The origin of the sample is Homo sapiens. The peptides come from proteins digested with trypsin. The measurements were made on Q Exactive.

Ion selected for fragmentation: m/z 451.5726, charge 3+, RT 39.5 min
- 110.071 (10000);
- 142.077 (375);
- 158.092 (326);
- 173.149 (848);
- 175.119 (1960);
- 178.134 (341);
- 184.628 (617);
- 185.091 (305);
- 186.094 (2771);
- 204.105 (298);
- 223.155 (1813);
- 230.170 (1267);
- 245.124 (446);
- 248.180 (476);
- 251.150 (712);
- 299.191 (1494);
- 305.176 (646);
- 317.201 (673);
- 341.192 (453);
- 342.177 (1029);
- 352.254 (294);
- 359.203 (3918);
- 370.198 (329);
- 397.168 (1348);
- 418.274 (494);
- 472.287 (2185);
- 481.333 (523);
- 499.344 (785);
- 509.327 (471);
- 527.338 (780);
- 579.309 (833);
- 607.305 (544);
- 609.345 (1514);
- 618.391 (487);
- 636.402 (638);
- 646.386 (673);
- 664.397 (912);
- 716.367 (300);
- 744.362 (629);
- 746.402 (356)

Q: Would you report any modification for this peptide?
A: Yes, the peptide is modified: a TMT 6/10/11-plex tag on the N-terminus and phosphorylation on S1.

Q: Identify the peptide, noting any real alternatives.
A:
  [+229.1629]-S[+79.9663]PIHHIPSR (prob. 99%)

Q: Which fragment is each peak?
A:
175.119 y1
359.203 y3
472.287 y4
609.345 y5
305.176 y5^2+
746.402 y6
397.168 b1
607.305 b3
744.362 b4
158.092 y1-NH3
245.124 y2-NH3
341.192 y3-H2O
342.177 y3-NH3
509.327 b3-H3PO4
646.386 b4-H3PO4
579.309 a3
716.367 a4
185.091 int PS
223.155 int IH-CO
251.150 int IH
110.071 imm(H)
230.170 whole tag

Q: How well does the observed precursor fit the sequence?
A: Calculated m/z: 451.5728; error: -0.4 ppm.